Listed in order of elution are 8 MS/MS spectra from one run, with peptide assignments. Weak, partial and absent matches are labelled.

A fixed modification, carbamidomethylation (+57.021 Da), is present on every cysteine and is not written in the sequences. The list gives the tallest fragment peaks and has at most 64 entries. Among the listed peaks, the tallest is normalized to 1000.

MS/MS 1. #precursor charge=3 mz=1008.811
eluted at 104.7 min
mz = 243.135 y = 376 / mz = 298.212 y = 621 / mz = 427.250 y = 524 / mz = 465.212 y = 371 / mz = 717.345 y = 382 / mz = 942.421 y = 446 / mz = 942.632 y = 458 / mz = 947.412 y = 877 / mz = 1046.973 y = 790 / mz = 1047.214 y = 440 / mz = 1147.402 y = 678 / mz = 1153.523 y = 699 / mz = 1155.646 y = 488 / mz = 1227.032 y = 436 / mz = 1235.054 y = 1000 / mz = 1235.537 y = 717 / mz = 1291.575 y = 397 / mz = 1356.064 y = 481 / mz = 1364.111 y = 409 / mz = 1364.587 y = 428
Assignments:
465.212 y_4
1147.402 y_10
1046.973 y_19(2+)
1153.523 y_21(2+)
1235.054 y_22(2+)
1364.111 y_24(2+)
298.212 b_3
427.250 b_4
Top candidate: ALIEEYNVTVPVAIHLDHGSSFESCAK with a potassium ion in place of a proton (+37.956 Da); the site is not settled
How sure: tentative
Neutral mass: 3023.411 Da

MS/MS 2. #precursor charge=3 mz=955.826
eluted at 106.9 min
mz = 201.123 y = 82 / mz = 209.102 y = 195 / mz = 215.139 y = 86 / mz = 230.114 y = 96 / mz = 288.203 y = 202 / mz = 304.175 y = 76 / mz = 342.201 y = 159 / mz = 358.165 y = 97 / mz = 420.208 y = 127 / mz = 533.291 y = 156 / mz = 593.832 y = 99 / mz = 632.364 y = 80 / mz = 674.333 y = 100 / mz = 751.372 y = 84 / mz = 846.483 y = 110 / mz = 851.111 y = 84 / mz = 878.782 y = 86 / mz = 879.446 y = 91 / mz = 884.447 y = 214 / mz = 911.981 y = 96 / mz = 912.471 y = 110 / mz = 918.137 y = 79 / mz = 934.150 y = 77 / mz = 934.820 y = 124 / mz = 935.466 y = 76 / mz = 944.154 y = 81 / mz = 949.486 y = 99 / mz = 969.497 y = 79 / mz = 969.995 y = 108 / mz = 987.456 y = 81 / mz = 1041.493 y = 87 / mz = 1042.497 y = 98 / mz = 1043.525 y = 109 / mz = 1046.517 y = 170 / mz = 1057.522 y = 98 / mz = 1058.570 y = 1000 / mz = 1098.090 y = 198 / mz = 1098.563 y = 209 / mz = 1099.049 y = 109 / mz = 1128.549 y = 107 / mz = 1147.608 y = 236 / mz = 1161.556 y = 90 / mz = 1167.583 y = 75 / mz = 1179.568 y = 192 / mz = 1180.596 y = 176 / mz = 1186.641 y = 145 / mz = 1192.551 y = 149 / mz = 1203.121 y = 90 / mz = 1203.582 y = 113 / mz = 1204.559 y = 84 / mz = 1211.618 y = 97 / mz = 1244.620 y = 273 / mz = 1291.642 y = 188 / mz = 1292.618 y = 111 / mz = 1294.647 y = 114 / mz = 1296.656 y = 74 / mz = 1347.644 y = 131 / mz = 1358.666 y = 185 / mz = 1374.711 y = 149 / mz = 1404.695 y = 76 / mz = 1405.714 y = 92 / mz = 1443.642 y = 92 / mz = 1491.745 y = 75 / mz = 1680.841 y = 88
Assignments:
935.466 y_7
1192.551 y_10
1291.642 y_11
1404.695 y_12
209.102 b_2
751.372 b_7
1179.568 b_11
1347.644 b_13
674.333 b_13(2+)
1057.522 y_9-CH4SO
304.175 b_3-H2O
1161.556 b_11-H2O
934.150 p-CH4SO(3+)
949.486 p-H2O(3+)
Top candidate: HALTAQEIEDAPAIIVAADKQVEM[+15.9949]ER as its M+1 isotope
How sure: fairly confident
Elemental formula: C122H202N34O43S; Theoretical neutral mass: 2863.4386 Da; Neutral mass: 2864.456 Da (M+1 peak)
Looks chimeric with: LTTQQVEKDFTSLGMKPDTIVLSGEK (3+, m/z 955.84): b_2 215.139, y_4 420.208, y_5 533.291, y_6 632.364, y_10 1058.570

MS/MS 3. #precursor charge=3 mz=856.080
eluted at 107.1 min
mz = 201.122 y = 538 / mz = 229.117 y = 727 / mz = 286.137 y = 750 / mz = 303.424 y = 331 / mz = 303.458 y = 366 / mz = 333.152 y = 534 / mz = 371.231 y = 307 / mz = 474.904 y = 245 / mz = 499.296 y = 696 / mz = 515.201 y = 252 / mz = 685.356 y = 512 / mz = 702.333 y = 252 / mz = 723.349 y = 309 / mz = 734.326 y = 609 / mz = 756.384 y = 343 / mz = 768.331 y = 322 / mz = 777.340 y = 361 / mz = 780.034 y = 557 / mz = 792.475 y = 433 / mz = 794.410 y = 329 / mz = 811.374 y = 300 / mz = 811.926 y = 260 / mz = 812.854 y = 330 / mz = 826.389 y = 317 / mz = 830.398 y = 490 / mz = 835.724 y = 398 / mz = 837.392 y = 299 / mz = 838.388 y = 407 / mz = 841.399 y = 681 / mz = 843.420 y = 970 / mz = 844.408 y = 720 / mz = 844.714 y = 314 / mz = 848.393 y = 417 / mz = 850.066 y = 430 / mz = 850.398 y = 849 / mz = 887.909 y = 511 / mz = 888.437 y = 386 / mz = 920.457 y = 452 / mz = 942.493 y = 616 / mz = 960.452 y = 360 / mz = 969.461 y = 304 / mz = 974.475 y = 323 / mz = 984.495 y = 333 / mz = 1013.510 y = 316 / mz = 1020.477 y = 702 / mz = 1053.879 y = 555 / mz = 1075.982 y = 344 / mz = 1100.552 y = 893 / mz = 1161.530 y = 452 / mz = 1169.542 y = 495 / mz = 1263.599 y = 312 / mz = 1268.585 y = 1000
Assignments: -
Top candidate: not identified
Neutral mass: 2565.218 Da

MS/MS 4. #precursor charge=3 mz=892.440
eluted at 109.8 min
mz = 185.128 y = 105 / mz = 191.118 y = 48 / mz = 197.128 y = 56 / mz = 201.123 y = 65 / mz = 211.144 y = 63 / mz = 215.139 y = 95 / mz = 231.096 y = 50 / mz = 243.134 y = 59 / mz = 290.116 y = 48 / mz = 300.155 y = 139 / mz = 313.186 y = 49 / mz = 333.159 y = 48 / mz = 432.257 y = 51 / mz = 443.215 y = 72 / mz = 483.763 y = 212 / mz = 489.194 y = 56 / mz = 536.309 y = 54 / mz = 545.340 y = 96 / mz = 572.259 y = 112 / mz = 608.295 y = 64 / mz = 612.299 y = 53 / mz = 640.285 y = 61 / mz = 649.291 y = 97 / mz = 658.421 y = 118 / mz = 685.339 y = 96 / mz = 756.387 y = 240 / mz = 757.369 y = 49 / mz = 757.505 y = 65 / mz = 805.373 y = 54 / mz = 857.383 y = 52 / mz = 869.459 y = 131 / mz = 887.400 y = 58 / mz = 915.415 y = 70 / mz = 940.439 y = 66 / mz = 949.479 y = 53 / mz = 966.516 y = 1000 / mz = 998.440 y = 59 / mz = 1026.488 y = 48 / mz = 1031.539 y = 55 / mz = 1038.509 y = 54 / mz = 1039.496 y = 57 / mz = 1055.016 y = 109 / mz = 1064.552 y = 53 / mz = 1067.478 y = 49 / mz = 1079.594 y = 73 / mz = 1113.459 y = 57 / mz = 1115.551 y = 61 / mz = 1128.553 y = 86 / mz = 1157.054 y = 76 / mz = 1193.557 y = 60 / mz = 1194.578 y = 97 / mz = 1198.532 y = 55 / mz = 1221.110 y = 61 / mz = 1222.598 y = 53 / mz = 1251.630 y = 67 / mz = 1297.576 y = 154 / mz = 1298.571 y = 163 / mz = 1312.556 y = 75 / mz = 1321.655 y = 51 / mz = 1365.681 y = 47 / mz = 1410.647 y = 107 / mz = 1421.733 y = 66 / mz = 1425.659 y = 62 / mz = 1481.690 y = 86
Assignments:
536.309 y_4
1193.557 y_10
1321.655 y_11
1055.016 y_19(2+)
1128.553 y_20(2+)
1157.054 y_21(2+)
1221.110 y_23(2+)
290.116 b_3
Top candidate: MTGAGFGGCTISIVKDQAVEDFIEK as its M+2 isotope
How sure: fairly confident
Elemental formula: C116H185N29O39S2; Theoretical neutral mass: 2672.2826 Da; Neutral mass: 2674.298 Da (M+2 peak)

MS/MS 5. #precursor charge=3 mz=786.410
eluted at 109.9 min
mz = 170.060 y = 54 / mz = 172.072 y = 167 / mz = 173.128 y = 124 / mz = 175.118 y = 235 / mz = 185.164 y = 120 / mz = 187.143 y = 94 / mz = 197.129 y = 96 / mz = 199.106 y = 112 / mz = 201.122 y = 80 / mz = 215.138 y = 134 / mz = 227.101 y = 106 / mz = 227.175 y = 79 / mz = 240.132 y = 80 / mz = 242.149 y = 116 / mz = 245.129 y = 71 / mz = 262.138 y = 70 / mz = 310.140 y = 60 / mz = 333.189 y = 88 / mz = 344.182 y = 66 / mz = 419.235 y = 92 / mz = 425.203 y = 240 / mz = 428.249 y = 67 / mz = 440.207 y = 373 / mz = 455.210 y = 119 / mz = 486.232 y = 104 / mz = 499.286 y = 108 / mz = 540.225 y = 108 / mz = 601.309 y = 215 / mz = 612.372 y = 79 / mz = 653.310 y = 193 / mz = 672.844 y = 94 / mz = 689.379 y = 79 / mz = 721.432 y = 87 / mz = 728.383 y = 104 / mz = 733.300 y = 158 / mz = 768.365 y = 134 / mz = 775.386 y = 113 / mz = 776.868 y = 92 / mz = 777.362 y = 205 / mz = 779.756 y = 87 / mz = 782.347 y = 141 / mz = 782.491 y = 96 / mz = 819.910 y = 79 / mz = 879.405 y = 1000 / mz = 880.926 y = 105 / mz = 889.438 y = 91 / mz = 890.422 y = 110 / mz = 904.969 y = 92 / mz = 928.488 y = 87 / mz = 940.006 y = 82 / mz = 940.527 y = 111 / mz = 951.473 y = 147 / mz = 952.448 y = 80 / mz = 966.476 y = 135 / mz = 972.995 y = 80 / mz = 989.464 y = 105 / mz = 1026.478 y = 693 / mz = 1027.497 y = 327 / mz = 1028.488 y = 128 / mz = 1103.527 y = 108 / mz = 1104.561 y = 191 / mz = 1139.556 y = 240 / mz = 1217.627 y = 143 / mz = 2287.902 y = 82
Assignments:
262.138 y_2
425.203 y_3
540.225 y_4
653.310 y_5
782.347 y_6
879.405 y_7
440.207 y_7(2+)
1026.478 y_8
1139.556 y_9
172.072 b_2
1104.561 b_10
428.249 int. GIKE
455.210 int. PEID
499.286 int. IKEQ
733.300 int. PEIDYD
Top candidate: GNYTLGIKEQLIFPEIDYDK as its M+1 isotope
How sure: confident
Elemental formula: C109H166N24O34; Theoretical neutral mass: 2355.1998 Da; Neutral mass: 2356.208 Da (M+1 peak)

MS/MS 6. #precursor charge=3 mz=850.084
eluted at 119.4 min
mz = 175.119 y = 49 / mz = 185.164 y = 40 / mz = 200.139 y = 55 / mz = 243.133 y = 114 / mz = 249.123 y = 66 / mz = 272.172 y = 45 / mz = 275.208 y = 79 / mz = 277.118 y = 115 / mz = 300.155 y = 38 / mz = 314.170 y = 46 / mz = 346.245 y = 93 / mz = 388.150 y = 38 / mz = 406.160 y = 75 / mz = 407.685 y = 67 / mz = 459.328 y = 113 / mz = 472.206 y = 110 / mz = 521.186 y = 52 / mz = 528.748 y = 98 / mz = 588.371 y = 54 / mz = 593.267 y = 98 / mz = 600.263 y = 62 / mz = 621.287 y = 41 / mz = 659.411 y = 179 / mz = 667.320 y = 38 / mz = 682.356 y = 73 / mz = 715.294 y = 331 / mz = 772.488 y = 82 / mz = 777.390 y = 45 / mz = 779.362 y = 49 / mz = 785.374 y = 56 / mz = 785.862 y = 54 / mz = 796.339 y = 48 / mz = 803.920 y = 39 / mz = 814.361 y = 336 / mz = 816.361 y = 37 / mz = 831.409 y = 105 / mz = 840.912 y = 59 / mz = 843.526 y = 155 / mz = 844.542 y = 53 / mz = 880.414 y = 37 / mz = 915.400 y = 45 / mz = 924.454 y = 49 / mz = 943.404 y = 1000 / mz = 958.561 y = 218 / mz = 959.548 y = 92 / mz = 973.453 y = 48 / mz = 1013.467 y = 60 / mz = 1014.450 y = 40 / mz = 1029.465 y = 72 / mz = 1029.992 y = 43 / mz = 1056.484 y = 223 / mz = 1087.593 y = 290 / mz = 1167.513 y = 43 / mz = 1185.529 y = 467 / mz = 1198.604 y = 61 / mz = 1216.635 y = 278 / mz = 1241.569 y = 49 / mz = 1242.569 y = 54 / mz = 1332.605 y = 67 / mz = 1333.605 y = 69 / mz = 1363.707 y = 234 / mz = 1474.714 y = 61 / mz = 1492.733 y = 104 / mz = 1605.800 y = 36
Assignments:
275.208 y_2
346.245 y_3
459.328 y_4
588.371 y_5
659.411 y_6
772.488 y_7
843.526 y_8
958.561 y_9
1087.593 y_10
1216.635 y_11
1363.707 y_12
682.356 y_12(2+)
1492.733 y_13
600.263 b_5
715.294 b_6
814.361 b_7
943.404 b_8
1056.484 b_9
1185.529 b_10
1332.605 b_11
1474.714 y_13-H2O
796.339 b_7-H2O
1167.513 b_10-H2O
200.139 int. AK
243.133 int. LE
249.123 int. EF-CO
277.118 int. EF
300.155 int. DAL
314.170 int. LAE
388.150 int. EFE-H2O
406.160 int. EFE
521.186 int. FEED
1333.605 b_11 13C
Top candidate: M[+15.9949]LELD[-18.0106]DVELEFEEDALAEIAKK
How sure: tentative
Runners-up: M[+15.9949]LE[-18.0106]LDDVELEFEEDALAEIAKK (doubtful); M[+15.9949]LELDD[-18.0106]VELEFEEDALAEIAKK (doubtful)
Neutral mass: 2547.230 Da

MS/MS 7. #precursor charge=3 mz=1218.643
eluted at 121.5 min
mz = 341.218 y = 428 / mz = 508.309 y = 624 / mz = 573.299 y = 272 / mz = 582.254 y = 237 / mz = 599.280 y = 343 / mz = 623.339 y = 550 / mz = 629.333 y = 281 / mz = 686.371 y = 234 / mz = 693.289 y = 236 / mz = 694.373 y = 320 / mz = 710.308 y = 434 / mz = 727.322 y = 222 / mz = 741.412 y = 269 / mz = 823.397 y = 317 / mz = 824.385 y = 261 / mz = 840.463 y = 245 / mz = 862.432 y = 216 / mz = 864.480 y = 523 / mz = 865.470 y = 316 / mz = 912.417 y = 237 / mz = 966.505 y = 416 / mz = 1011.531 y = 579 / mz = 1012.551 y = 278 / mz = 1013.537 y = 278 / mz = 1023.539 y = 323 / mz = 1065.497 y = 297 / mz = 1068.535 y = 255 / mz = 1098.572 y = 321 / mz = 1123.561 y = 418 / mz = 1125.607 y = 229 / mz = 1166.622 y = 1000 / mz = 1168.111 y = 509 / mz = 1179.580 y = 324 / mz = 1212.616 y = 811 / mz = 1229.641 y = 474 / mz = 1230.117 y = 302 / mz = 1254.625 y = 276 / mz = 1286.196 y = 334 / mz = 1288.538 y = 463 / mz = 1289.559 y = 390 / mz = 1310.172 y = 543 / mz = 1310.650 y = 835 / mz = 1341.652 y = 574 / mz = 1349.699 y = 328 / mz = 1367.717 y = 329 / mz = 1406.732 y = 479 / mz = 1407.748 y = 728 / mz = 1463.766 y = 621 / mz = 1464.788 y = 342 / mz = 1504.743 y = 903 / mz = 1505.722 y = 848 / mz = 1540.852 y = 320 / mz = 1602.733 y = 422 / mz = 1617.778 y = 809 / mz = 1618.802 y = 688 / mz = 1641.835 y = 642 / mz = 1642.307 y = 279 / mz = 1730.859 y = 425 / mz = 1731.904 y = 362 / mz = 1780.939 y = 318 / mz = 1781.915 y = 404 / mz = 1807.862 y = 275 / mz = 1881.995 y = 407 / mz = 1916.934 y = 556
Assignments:
508.309 y_4
623.339 y_5
694.373 y_6
864.480 y_8
1011.531 y_9
1098.572 y_10
1212.616 y_11
1341.652 y_12
1504.743 y_13
1617.778 y_14
1730.859 y_15
1916.934 y_17
1349.699 y_25(2+)
1406.732 y_26(2+)
599.280 b_6
727.322 b_7
1407.748 b_14
1781.915 y_33-H2O(2+)
582.254 b_6-NH3
710.308 b_7-NH3
823.397 b_8-NH3
1065.497 b_11-NH3
Top candidate: ALGENNQLNGAILVAEKGEILYENSFGLADFITK as its M+2 isotope
How sure: leaning
Runners-up: ALGENNQLN[+0.9840]GAILVAEKGEILYENSFGLADFITK as its M+1 isotope (doubtful)
Neutral mass: 3652.907 Da (M+2 peak)

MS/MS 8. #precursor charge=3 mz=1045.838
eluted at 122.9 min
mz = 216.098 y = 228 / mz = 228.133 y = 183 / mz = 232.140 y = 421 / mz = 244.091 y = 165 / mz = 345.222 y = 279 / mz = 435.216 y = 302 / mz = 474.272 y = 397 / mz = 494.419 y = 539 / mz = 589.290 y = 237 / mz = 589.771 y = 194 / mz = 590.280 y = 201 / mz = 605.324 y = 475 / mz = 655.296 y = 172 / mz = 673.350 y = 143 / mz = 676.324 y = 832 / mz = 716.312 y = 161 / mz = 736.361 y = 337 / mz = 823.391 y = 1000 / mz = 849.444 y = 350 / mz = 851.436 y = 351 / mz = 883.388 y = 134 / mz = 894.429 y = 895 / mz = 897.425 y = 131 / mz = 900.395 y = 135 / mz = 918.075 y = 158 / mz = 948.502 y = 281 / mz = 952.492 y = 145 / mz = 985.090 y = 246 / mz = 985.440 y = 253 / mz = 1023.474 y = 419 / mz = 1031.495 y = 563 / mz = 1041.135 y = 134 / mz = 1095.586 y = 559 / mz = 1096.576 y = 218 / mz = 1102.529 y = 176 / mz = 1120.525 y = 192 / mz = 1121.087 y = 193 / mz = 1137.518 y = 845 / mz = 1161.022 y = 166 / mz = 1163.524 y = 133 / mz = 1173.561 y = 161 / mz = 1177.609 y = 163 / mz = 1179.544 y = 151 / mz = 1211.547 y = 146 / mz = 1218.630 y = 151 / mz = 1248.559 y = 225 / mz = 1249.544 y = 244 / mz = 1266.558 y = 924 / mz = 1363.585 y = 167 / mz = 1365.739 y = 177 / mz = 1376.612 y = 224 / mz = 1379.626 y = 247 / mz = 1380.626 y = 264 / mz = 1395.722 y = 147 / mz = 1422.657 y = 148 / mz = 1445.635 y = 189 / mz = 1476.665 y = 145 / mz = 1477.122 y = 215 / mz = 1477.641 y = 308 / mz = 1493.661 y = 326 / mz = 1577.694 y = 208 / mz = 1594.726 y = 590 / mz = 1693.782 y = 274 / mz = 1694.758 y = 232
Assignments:
435.216 y_5
605.324 y_7
736.361 y_8
849.444 y_9
948.502 y_10
1095.586 y_11
673.350 b_8
1248.559 b_13
1363.585 b_14
897.425 b_10-H2O
1445.635 b_15-NH3
Top candidate: ATGSTVGVNQADFDVYDGEIFVIMGLSGSGK as its M+1 isotope
How sure: tentative
Neutral mass: 3134.492 Da (M+1 peak)

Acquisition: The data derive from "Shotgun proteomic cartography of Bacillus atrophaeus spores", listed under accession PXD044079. Taxon: Bacillus atrophaeus ATCC 9372. The sample: strain: ATCC 9372; material: spores; extract: SDS-PAGE single band, trypsin digest. enzyme=trypsin. The mass spectrometer was Q Exactive HF.